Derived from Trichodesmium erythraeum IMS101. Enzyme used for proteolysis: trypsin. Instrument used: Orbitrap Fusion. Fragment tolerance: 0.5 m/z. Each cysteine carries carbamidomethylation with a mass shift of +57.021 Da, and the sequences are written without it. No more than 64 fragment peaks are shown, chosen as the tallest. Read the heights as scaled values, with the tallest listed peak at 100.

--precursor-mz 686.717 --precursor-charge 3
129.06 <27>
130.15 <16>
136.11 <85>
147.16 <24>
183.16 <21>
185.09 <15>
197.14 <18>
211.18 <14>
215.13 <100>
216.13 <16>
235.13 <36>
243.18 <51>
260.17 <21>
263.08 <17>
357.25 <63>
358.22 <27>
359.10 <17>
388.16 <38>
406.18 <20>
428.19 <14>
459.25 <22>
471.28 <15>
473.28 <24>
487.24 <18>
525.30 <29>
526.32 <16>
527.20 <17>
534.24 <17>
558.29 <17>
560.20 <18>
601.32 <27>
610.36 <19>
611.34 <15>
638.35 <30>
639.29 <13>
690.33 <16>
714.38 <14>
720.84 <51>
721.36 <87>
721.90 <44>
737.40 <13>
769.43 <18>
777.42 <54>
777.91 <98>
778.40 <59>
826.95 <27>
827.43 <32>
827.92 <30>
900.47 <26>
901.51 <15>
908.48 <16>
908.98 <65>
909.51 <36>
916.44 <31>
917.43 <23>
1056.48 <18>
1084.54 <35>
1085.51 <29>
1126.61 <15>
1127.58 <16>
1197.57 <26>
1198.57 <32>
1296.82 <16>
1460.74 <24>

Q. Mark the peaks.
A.
ion	m/z
a2	215.13
y14(2+)	777.91
y13(2+)	721.36
Y immonium	136.11
y16(2+)	908.98
y3	357.25
b2	243.18
b3-H2O	388.16
y15(2+)	827.43
y8	916.44
y1-H2O	129.06
y1	147.16
y8 iso1	917.43
y2	260.17
b3	406.18
b4-H2O	487.24
y5	558.29
y4	471.28
y10	1126.61

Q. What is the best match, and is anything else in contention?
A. {"EIYVLGTRPIPFNSNPLK": "almost certain, 99%"}

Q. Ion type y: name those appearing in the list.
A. y1, y2, y3, y4, y5, y8, y10, y13, y14, y15 and y16.

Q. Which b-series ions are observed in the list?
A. b2 and b3.